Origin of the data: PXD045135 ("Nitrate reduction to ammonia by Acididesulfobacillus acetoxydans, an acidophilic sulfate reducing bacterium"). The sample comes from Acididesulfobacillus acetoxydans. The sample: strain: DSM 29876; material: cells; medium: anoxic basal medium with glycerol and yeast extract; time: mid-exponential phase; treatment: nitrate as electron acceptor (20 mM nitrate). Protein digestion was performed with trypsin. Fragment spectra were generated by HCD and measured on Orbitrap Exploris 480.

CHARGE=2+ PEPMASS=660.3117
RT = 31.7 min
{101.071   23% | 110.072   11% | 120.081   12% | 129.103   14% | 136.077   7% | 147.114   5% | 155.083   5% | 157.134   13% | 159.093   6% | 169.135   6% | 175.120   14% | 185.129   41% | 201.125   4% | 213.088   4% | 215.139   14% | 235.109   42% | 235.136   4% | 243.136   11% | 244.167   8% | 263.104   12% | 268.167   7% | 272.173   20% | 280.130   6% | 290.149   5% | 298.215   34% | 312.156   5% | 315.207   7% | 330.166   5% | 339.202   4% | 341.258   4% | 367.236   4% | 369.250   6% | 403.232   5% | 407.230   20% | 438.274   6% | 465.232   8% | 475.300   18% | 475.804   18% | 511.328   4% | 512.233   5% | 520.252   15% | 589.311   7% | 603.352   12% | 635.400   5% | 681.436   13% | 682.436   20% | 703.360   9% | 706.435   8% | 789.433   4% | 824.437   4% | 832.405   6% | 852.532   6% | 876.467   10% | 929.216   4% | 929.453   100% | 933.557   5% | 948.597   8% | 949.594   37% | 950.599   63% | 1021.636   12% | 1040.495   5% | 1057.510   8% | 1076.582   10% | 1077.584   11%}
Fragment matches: 175.120 y1+ +R; 290.149 y2+ +D; 403.232 y3+ +L; 589.311 y4+ +W; 703.360 y5+ +N; 832.405 y6+ +E; 929.453 y7+ +P; 465.232 y7++; 1057.510 y8+ +Q; 263.104 b2+ +DF; 1040.495 y8-NH3+; 520.252 y8-H2O++; 235.109 a2+; 101.071 Q immonium; 120.081 F immonium; 159.093 W immonium
Assignment: DFQPENWLDR
Estimated confidence: 0.99
PTMs: none; Share of listed intensity explained: 33%; Bonds covered: 8 of 9; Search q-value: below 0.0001; Organism: Acididesulfobacillus acetoxydans; Measured neutral mass: 1318.609 Da
Probably mixed in: ALLAPGLPGIVAPK/2 at m/z 658.92, with 147.114 y1+; 185.129 b2+; 244.167 y2+; 298.215 b3+; 315.207 y3+; 369.250 b4+; 681.436 y7+; 948.597 y10+